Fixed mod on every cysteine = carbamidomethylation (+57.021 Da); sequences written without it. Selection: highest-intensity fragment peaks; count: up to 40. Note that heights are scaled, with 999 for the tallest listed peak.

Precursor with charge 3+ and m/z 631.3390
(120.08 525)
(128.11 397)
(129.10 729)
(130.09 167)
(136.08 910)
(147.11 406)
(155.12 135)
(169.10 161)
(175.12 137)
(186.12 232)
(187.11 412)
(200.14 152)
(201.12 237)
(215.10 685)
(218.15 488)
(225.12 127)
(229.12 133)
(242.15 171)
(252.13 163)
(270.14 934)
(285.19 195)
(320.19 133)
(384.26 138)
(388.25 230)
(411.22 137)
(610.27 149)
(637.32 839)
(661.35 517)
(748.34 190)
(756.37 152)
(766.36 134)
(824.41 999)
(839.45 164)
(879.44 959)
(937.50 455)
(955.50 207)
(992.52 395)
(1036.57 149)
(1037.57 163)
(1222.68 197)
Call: VDVEEVGKVIYSADGIAK, probability 0.90
Mods: none
Monoisotopic mass: 1890.9939 Da
Precursor mass error: +0.7 ppm
Backbone bonds with an ion: 8 of 17
Observed mass: 1890.995 Da
Residues the ladder does not order: V1-D2, V3-K8, S12-D14, G15-I16
Peak assignments:
(120.08 525) [?]
(128.11 397) [?]
(129.10 729) [y1-H2O]
(130.09 167) [y1-NH3]
(136.08 910) [imm Y]
(147.11 406) [y1]
(155.12 135) [?]
(169.10 161) [?]
(175.12 137) [?]
(186.12 232) [internal GK]
(187.11 412) [a2]
(200.14 152) [y2-H2O]
(201.12 237) [y2-NH3]
(215.10 685) [b2]
(218.15 488) [y2]
(225.12 127) [?]
(229.12 133) [internal VE]
(242.15 171) [internal GIA]
(252.13 163) [?]
(270.14 934) [?]
(285.19 195) [internal VGK]
(320.19 133) [?]
(384.26 138) [internal VGKV]
(388.25 230) [y4]
(411.22 137) [?]
(610.27 149) [?]
(637.32 839) [?]
(661.35 517) [y7]
(748.34 190) [?]
(756.37 152) [?]
(766.36 134) [?]
(824.41 999) [y8]
(839.45 164) [y16^2+]
(879.44 959) [?]
(937.50 455) [y9]
(955.50 207) [b9]
(992.52 395) [?]
(1036.57 149) [y10]
(1037.57 163) [y10 M+1]
(1222.68 197) [?]

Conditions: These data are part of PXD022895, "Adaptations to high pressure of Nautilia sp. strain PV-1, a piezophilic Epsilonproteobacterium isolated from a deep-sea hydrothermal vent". organism=Nautilia sp. PV-1. Sample details: strain: PV-1; material: cells; genome: NZ_CP026530. enzyme=trypsin. The mass spectrometer was Q Exactive HF.